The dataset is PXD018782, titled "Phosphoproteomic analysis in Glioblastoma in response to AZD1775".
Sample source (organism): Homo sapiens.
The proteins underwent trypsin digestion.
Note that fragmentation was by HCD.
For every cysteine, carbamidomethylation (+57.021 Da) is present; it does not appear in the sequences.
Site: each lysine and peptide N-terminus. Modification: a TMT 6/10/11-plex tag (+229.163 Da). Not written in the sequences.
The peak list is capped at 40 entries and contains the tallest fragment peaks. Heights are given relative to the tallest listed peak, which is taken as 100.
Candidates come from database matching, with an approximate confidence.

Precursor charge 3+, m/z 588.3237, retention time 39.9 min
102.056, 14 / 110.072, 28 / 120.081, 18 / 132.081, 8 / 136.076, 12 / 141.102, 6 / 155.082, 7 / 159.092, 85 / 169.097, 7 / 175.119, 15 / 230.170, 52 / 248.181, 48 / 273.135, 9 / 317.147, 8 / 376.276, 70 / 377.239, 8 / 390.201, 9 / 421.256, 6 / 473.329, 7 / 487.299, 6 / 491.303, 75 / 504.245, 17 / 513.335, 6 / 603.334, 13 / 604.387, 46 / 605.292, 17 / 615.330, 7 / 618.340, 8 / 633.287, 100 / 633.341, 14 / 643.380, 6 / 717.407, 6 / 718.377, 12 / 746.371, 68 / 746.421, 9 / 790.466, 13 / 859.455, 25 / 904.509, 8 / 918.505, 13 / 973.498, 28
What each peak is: Imm-E (102.056), Imm-W (159.092), cleaved tag (230.170), y(1) (376.276), b(1) (390.201), y(2) (491.303), b(2) (504.245), y(3) (604.387), a(3) (605.292), b(3) (633.287), a(4) (718.377), b(4) (746.371), y(4) (790.466), b(5) (859.455), y(5) (904.509), b(6) (973.498)
Matches:
  CNEIINWLDK (prob. 99%)
Formula: C73[13C]8H129N17[15N]2O22S
Theoretical neutral mass: 1761.9489 Da
Precursor mass error: +0.2 ppm
Intensity explained: 70%
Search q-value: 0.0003
Organism: Homo sapiens